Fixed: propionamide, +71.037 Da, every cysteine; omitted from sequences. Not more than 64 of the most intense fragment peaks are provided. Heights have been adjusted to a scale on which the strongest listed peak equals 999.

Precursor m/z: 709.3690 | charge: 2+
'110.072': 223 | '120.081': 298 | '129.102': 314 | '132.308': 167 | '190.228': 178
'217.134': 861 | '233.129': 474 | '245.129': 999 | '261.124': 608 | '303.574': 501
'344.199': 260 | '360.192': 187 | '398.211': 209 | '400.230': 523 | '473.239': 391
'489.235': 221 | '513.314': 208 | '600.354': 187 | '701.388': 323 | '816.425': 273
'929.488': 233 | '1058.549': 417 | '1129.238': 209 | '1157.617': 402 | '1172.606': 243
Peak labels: 400.23 y4+, 513.31 y5+ +L, 600.35 y6+ +S, 701.39 y7+ +T, 816.43 y8+ +D, 1058.55 y10+ +EL, 1157.62 y11+ +V, 261.12 b2+ +P(ox)F, 360.19 b3+ +V, 489.24 b4+ +E, 233.13 a2+, 120.08 imm F
Matches:
1. P(ox)FVELDTSLPAGR, 75%
Observed mass: 1416.723 Da

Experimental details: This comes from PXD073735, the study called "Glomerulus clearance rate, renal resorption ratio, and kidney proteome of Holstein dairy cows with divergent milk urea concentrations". Sampled organism(s): Bos taurus. Experimental condition: strain: German Holstein; material: kidney cortex and medulla; medium: total mixed ration, 15% crude protein. Peptides were produced with trypsin as the protease. For these measurements the instrument was Q Exactive HF.